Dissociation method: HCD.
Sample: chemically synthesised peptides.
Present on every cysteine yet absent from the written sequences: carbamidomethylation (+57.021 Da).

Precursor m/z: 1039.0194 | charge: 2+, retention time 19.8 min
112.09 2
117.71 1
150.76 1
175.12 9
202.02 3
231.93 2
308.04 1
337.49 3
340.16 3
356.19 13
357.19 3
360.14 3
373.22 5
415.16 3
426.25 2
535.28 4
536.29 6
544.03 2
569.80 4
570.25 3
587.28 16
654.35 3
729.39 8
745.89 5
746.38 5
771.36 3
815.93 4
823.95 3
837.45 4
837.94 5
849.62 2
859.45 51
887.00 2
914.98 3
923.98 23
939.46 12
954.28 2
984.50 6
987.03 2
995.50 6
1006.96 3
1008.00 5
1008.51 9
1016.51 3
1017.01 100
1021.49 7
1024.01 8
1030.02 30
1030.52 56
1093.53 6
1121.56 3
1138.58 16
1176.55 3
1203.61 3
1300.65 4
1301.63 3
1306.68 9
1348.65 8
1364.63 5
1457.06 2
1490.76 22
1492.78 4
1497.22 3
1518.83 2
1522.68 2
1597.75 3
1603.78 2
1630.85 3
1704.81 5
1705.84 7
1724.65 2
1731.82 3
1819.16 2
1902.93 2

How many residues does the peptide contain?
A total of 21 residues.

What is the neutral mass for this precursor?
2076.024 Da, where the mass equals 2 times (m/z − 1.00728).

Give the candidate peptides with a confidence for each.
{"TEEARPSPAPGPGTPTGTPTR": 0.99}

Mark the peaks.
ion	m/z
imm R-NH3	112.09
y1	175.12
y3-NH3	356.19
internal EAR	357.19
b3	360.14
y3	373.22
y12 2+	569.80
b5-NH3	570.25
b5	587.28
y7	729.39
y16 2+	745.89
b7	771.36
y18 2+	859.45
y19 2+	923.98
b9	939.46
y10	984.50
prec-H2O 2+	1030.02
prec-NH3 2+	1030.52
b11	1093.53
y12-NH3	1121.56
y12	1138.58
y14	1306.68
b14	1348.65
y16	1490.76
b17	1603.78
b18	1704.81
b20	1902.93

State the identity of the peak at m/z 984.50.
The ion observed at m/z 984.50 is y10. It represents the last 10 residues (PGTPTGTPTR), charge 1+.

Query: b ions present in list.
b3, b5, b7, b9, b11, b14, b17, b18 and b20.

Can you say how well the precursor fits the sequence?
m/z calculated: 1039.0191. Resulting error: +0.3 ppm.